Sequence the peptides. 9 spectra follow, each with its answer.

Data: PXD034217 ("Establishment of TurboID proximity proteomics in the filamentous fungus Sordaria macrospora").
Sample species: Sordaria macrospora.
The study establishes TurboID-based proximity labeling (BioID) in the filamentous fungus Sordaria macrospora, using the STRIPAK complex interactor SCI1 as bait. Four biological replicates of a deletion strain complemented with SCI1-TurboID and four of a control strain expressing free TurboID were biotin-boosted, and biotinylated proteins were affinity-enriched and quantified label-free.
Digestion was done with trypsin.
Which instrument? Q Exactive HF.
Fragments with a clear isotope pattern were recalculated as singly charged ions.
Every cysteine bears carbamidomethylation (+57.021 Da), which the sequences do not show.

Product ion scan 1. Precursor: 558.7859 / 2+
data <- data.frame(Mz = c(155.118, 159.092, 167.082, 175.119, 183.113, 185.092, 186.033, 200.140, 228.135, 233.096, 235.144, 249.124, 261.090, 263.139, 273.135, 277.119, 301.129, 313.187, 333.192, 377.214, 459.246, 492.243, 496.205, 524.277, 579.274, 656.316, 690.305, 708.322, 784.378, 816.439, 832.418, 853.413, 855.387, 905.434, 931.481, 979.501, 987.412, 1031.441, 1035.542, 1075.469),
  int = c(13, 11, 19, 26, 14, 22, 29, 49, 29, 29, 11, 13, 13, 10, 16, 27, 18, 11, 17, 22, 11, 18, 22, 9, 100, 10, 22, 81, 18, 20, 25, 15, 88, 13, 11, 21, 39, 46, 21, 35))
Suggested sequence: HYNQLQWK - 90%
Annotation: 159.09 -> W immonium, 273.14 -> a2, 301.13 -> b2, 333.19 -> y2, 656.32 -> b5, 784.38 -> b6, 816.44 -> y6, 979.50 -> y7

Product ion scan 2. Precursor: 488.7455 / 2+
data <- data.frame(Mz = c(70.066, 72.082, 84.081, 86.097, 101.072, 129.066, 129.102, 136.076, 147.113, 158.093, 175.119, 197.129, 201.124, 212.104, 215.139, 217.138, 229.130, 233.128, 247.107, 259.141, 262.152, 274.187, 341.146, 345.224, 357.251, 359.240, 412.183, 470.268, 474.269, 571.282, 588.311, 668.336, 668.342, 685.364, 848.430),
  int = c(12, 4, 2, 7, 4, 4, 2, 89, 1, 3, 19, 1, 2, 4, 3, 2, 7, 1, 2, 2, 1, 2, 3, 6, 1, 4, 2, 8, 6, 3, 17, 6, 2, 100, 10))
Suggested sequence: GAYPNEAVR - 99%
Annotation: 70.07 -> P immonium, 72.08 -> V immonium, 101.07 -> a2, 129.07 -> b2, 136.08 -> Y immonium, 158.09 -> y1-NH3, 175.12 -> y1, 212.10 -> internal PN, 274.19 -> y2, 341.15 -> internal PNE, 345.22 -> y3, 412.18 -> internal PNEA, 474.27 -> y4, 571.28 -> y5-NH3, 588.31 -> y5, 668.34 -> y6-NH3, 685.36 -> y6, 848.43 -> y7

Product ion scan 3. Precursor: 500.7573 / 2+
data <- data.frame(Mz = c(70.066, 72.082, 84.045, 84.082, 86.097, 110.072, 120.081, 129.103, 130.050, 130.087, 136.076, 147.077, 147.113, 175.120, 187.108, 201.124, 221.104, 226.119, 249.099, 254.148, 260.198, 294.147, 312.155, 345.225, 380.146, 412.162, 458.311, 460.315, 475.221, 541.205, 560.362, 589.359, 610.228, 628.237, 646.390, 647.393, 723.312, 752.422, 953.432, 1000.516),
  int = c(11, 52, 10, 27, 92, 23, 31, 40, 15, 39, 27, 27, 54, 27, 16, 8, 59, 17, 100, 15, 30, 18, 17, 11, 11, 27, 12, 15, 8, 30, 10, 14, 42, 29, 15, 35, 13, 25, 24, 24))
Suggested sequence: (-17.03)-QHYESILK - 99%
Annotation: 84.05 -> a1, 84.08 -> K-NH3 immonium, 86.10 -> L/I immonium, 110.07 -> H immonium, 129.10 -> y1-H2O, 130.09 -> y1-NH3, 136.08 -> Y immonium, 147.11 -> y1, 201.12 -> internal SI, 221.10 -> a2, 249.10 -> b2, 260.20 -> y2, 380.15 -> internal YES, 412.16 -> b3, 460.32 -> y4, 541.21 -> b4, 589.36 -> y5, 610.23 -> b5-H2O, 628.24 -> b5, 723.31 -> b6-H2O, 752.42 -> y6, 1000.52 -> precursor

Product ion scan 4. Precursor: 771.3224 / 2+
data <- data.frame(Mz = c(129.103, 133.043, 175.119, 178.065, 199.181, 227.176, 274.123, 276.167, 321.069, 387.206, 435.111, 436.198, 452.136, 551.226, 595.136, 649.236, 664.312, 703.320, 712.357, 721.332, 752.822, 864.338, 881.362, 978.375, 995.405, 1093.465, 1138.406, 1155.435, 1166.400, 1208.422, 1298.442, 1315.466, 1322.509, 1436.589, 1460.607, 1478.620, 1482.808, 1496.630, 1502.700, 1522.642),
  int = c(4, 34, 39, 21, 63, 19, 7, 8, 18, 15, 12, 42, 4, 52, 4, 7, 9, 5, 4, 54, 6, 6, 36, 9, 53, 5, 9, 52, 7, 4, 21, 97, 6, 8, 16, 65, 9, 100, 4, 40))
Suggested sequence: IICCNCGIDCTR - 99%
Annotation: 133.04 -> C(cam) immonium, 175.12 -> y1, 199.18 -> a2, 227.18 -> b2, 274.12 -> internal IC, 276.17 -> y2, 321.07 -> internal CC, 387.21 -> b3, 435.11 -> internal CCN, 436.20 -> y3, 551.23 -> y4, 649.24 -> y10-H2O^2+, 664.31 -> y5, 703.32 -> y6-H2O, 721.33 -> y6, 864.34 -> y7-NH3, 881.36 -> y7, 978.38 -> y8-NH3, 995.41 -> y8, 1138.41 -> y9-NH3, 1155.44 -> y9, 1298.44 -> y10-NH3, 1315.47 -> y10

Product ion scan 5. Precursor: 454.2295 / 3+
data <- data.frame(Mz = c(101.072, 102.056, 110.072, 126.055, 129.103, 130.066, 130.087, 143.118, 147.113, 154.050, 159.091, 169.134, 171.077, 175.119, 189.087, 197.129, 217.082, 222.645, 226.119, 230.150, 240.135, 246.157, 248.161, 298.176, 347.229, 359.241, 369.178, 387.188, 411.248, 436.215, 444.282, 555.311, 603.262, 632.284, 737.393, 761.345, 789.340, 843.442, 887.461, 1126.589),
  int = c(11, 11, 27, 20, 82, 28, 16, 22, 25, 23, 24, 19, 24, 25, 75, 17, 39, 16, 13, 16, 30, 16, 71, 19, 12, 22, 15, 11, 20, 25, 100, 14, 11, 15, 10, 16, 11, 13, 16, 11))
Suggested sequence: SEEKEWQPVTK - 99%
Annotation: 101.07 -> Q immonium, 102.06 -> E immonium, 129.10 -> y1-H2O, 130.09 -> y1-NH3, 147.11 -> y1, 159.09 -> W immonium, 169.13 -> internal PV-CO, 189.09 -> a2, 197.13 -> internal PV, 217.08 -> b2, 222.65 -> y4^2+, 226.12 -> internal QP, 230.15 -> y2-H2O, 248.16 -> y2, 298.18 -> internal PVT, 347.23 -> y3, 369.18 -> internal EEK-H2O, 387.19 -> internal EEK, 444.28 -> y4, 555.31 -> y5-NH3, 603.26 -> b5, 761.35 -> a6, 789.34 -> b6, 887.46 -> y7, 1126.59 -> y9-H2O

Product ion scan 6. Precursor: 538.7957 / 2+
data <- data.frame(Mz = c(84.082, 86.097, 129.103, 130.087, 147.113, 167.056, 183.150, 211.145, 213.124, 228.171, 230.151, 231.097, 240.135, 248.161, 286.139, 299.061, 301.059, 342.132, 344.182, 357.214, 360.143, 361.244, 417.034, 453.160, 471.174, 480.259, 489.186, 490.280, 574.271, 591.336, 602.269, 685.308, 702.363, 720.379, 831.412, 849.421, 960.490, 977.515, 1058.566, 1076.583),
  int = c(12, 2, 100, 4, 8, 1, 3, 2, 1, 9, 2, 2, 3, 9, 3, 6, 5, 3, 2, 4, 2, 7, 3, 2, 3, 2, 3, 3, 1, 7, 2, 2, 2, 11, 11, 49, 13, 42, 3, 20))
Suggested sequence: VKEETELTK - 99%
Annotation: 84.08 -> K-NH3 immonium, 86.10 -> L/I immonium, 129.10 -> y1-H2O, 130.09 -> y1-NH3, 147.11 -> y1, 211.15 -> b2-NH3, 228.17 -> b2, 230.15 -> y2-H2O, 231.10 -> internal ET, 248.16 -> y2, 342.13 -> internal EET-H2O, 344.18 -> internal TEL, 357.21 -> b3, 360.14 -> internal EET, 361.24 -> y3, 480.26 -> y8-H2O^2+, 489.19 -> internal EETE, 591.34 -> y5, 702.36 -> y6-H2O, 720.38 -> y6, 831.41 -> y7-H2O, 849.42 -> y7, 960.49 -> y8-NH3, 977.52 -> y8, 1076.58 -> precursor

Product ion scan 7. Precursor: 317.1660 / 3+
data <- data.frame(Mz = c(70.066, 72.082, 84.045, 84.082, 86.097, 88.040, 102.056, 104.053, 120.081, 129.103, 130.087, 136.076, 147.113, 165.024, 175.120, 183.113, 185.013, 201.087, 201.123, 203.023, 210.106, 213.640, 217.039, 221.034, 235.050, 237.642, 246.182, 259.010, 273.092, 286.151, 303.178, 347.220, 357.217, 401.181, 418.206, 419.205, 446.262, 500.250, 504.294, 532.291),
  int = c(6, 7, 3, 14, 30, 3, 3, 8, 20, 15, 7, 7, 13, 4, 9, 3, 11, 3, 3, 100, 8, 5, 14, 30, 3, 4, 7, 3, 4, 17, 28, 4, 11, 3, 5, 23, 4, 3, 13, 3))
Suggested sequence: FRDLDQR - 98%
Annotation: 84.05 -> Q-NH3 immonium, 86.10 -> L/I immonium, 88.04 -> D immonium, 120.08 -> F immonium, 175.12 -> y1, 210.11 -> b3^2+, 286.15 -> y2-NH3, 303.18 -> y2, 401.18 -> y3-NH3, 418.21 -> y3, 419.21 -> b3, 500.25 -> internal RDLD, 504.29 -> a4, 532.29 -> b4

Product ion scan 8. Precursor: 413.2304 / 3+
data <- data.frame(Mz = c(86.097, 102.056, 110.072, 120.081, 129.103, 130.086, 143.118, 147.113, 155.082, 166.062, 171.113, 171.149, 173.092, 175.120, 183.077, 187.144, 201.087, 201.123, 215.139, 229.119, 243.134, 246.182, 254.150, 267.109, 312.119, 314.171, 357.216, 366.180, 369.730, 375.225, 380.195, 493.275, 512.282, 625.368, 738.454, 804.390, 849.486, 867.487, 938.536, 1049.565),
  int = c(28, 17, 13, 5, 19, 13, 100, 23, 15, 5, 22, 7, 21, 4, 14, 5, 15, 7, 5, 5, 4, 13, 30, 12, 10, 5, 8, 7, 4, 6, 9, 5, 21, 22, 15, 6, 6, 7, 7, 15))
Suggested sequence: AVEAELLHEVK - 99%
Annotation: 86.10 -> L/I immonium, 102.06 -> E immonium, 110.07 -> H immonium, 129.10 -> y1-H2O, 130.09 -> y1-NH3, 143.12 -> a2, 147.11 -> y1, 171.11 -> b2, 173.09 -> internal EA-CO, 183.08 -> internal EA-H2O, 201.09 -> internal EA, 201.12 -> internal VE-CO, 215.14 -> internal EL-CO, 229.12 -> internal VE, 243.13 -> internal EL, 246.18 -> y2, 267.11 -> internal HE, 314.17 -> internal AEL, 357.22 -> y3-H2O, 366.18 -> internal HEV, 369.73 -> y6^2+, 375.23 -> y3, 380.20 -> internal LHE, 493.28 -> internal ELLH, 512.28 -> y4, 625.37 -> y5, 738.45 -> y6, 849.49 -> y7-H2O, 938.54 -> y8, 1049.57 -> y9-H2O

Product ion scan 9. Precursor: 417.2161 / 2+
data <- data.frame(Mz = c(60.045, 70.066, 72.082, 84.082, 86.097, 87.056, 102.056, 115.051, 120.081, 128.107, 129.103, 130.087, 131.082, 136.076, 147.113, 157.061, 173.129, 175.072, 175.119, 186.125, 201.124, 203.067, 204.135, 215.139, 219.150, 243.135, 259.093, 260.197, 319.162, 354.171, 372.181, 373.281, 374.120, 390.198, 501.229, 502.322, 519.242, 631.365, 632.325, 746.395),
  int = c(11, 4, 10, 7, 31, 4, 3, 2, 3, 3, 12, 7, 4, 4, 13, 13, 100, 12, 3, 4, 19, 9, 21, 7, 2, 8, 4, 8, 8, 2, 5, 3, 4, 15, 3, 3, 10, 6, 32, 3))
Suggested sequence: SDEEILK - 99%
Annotation: 60.05 -> a1, 84.08 -> K-NH3 immonium, 86.10 -> L/I immonium, 102.06 -> E immonium, 129.10 -> y1-H2O, 130.09 -> y1-NH3, 147.11 -> y1, 175.07 -> a2, 203.07 -> b2, 260.20 -> y2, 373.28 -> y3, 374.12 -> internal DEE, 502.32 -> y4, 631.37 -> y5, 746.40 -> y6